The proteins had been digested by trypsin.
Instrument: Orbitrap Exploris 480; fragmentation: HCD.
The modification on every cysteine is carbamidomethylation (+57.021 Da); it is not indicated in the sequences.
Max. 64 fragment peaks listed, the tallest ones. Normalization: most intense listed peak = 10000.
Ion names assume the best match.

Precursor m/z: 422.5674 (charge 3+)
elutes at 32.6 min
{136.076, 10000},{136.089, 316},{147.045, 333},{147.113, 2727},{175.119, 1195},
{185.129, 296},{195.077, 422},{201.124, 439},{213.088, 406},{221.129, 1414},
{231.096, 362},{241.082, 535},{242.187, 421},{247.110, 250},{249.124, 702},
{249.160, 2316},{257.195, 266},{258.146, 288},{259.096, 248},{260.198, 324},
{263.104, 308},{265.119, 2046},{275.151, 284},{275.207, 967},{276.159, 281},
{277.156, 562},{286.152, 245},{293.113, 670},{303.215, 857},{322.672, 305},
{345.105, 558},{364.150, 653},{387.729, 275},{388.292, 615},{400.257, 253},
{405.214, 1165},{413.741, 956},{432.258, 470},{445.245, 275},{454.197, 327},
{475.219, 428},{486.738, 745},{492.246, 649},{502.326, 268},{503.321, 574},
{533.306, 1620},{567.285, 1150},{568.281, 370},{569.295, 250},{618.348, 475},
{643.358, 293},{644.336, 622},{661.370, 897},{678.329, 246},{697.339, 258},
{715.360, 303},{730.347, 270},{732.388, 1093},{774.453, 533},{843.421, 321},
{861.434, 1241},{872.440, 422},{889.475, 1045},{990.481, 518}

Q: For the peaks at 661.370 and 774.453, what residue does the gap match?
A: A difference of 113.083 is observed; it matches leucine or isoleucine (L/I), residue mass 113.084.

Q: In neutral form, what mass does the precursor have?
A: 1264.680 Da = 3 × (m/z − 1.00728).

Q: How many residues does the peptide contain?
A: 10 residues long.

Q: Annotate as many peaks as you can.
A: 175.12 (y1) | 303.22 (y2) | 432.26 (y3) | 533.31 (y4) | 661.37 (y5) | 774.45 (y6) | 387.73 (y6 2+) | 889.48 (y7) | 445.25 (y7 2+) | 569.30 (y9 2+) | 492.25 (b4) | 643.36 (y5-H2O) | 644.34 (y5-NH3) | 322.67 (y5-NH3 2+) | 475.22 (b4-NH3) | 364.15 (internal TFD)

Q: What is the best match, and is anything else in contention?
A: KTFDLQTEKR
Posterior probability: 0.99

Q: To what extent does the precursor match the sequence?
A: Using the theoretical m/z of 422.5665, one obtains an error of +2.2 ppm.

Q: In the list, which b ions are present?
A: b4.